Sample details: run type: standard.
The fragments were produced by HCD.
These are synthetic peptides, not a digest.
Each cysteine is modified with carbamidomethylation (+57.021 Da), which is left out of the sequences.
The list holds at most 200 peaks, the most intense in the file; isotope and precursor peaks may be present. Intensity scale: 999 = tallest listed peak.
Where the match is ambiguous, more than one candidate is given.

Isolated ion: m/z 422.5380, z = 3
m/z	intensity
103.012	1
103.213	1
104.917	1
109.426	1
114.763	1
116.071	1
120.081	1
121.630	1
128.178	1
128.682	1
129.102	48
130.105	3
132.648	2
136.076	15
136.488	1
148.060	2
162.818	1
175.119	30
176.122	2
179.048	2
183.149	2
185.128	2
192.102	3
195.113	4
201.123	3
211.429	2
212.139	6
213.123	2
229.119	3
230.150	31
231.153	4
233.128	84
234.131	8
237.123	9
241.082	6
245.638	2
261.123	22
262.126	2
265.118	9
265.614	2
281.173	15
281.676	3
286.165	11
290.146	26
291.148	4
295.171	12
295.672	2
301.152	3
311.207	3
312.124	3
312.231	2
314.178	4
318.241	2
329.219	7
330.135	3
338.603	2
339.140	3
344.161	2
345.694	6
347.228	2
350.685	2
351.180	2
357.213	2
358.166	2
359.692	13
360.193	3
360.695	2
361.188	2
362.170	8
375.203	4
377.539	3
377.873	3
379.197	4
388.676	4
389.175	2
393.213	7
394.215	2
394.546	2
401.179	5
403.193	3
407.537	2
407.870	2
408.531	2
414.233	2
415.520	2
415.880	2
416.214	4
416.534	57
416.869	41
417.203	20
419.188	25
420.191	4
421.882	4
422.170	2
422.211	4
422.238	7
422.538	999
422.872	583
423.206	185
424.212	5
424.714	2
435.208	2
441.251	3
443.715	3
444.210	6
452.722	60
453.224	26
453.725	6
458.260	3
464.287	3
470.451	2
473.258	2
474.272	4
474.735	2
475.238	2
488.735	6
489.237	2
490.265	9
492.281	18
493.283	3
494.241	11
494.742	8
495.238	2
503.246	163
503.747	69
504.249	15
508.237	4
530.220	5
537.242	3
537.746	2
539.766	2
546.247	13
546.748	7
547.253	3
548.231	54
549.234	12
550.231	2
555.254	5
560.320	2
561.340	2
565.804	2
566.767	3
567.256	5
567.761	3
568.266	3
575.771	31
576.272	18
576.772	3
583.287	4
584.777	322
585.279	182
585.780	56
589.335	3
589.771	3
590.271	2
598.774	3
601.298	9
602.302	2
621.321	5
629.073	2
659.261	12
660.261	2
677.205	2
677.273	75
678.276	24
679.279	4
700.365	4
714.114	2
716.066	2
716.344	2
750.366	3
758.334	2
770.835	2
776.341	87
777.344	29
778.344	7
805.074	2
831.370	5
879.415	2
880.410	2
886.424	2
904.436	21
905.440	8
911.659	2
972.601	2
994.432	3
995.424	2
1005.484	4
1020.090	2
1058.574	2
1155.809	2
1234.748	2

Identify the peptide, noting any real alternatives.
PYTKVEEEDR (99%)

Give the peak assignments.
y1	175.119
y2	290.146
y3	419.188
y4	548.231
y5	677.273
y5++	339.140
y6	776.341
y6++	388.676
y7	904.436
y7++	452.722
y8	1005.484
y8++	503.246
y9++	584.777
b2	261.123
b3	362.170
b4	490.265
b4++	245.638
b5	589.335
b5++	295.171
b6++	359.692
b8++	488.735
b9++	546.247
y3-H2O	401.179
y4-H2O	530.220
y4-H2O++	265.614
y5-H2O	659.261
y5-H2O++	330.135
y6-H2O	758.334
y7-H2O	886.424
y7-H2O++	443.715
y7-NH3++	444.210
y8-H2O++	494.241
y9-H2O++	575.771
b3-H2O	344.161
b4-NH3++	237.123
b5-H2O++	286.165
b6-H2O	700.365
b6-H2O++	350.685
b6-NH3++	351.180
b9-H2O++	537.242
a2	233.128
a5	561.340
precursor-H2O+++	416.534
precursor+++	422.538
internal VE-CO	201.123
internal TK-H2O	212.139
internal VE	229.119
internal TK	230.150
internal YT	265.118
internal TKV-H2O	311.207
internal TKV	329.219
internal KVE	357.213
internal YTK-H2O	375.203
internal YTK	393.213
internal TKVE	458.260
internal YTKV	492.281
imm Y	136.076
y1 M+1	176.122
internal TK M+1	231.153
a2 M+1	234.131
b2 M+1	262.126
y2 M+1	291.148
b5++ M+1	295.672
b6++ M+1	360.193
b6++ M+2	360.695
y6++ M+1	389.175
internal YTK M+1	394.215
precursor-H2O+++ M+1	416.869
precursor-H2O+++ M+2	417.203
y3 M+1	420.191
precursor+++ M+1	422.872
precursor+++ M+2	423.206
y7++ M+1	453.224
y7++ M+2	453.725
b8++ M+1	489.237
internal YTKV M+1	493.283
y8-H2O++ M+1	494.742
y8++ M+1	503.747
y8++ M+2	504.249
b9-H2O++ M+1	537.746
b9++ M+1	546.748
b9++ M+2	547.253
y4 M+1	549.234
y9-H2O++ M+1	576.272
y9-H2O++ M+2	576.772
y9++ M+1	585.279
y9++ M+2	585.780
y5-H2O M+1	660.261
y5 M+1	678.276
y5 M+2	679.279
y6 M+1	777.344
y6 M+2	778.344
y7 M+1	905.440

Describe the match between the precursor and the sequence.
theoretical_mz=422.5385; error=-1.1 ppm.